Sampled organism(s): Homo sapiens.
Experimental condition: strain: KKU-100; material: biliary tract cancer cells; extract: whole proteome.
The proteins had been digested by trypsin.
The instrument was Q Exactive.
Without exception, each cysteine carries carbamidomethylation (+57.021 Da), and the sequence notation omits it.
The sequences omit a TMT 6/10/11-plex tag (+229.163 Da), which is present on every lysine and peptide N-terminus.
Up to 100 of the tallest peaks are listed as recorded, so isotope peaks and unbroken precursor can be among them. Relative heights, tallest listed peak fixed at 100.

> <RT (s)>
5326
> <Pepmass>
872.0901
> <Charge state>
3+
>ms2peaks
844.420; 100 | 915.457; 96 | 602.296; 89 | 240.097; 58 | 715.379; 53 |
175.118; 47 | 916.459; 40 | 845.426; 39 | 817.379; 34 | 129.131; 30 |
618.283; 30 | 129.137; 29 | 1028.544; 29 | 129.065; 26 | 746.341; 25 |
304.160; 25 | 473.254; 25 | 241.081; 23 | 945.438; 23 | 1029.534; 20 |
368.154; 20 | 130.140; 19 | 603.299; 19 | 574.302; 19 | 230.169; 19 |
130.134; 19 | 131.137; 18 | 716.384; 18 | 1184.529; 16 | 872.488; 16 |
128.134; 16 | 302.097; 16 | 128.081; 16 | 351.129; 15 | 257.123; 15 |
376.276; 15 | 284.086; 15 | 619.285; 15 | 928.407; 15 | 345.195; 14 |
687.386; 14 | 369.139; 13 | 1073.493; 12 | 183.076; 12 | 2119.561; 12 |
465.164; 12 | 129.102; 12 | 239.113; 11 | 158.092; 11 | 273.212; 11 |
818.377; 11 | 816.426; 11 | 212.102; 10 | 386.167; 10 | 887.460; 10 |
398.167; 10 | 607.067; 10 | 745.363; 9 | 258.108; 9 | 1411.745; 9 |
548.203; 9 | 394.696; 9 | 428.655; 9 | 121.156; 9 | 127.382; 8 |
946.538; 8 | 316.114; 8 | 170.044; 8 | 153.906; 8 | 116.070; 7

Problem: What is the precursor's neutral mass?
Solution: M = (m/z − 1.00728) × 3 = 2613.248 Da.

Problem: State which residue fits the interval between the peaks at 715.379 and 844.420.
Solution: Subtraction gives 129.041, which matches the residue mass of glutamate (E) (129.043).

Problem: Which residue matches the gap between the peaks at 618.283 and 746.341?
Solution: Peak-to-peak difference 128.058; matches glutamine (Q), residue mass 128.059.

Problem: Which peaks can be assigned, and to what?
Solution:
ion	m/z
b5	844.420
b6	915.457
b3	602.296
QE-H2O internal	240.097
b4	715.379
y1	175.118
b6 iso1	916.459
b5 iso1	845.426
y7	817.379
reporter	129.131
y5	618.283
reporter	129.137
b7	1028.544
y6	746.341
y2	304.160
b2	473.254
y8	945.438
QQE-H2O internal	368.154
reporter	130.140
b3 iso1	603.299
a3	574.302
whole tag	230.169
reporter	130.134
reporter	131.137
b4 iso1	716.384
y10-NH3	1184.529
reporter	128.134
QQ internal	257.123
y5 iso1	619.285
y8-NH3	928.407
b1	345.195
a4	687.386
y9	1073.493
y1-NH3	158.092
y7 iso1	818.377
a5	816.426
QQE internal	386.167
a6	887.460
QE internal	258.108

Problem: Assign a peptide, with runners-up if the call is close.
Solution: DQELEALQQEQQQAQGQEER, 99%

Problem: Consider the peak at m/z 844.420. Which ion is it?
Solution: Ion b5 is the peak at m/z 844.420: the first 5 residues (DQELE), charge 1+.

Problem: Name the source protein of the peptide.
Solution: Centrosome-associated protein CEP250 (CEP250, Q9BV73), residues 1816 to 1835.

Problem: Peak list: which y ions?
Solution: y1, y2, y5, y6, y7, y8 and y9.

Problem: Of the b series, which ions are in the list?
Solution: b1, b2, b3, b4, b5, b6 and b7.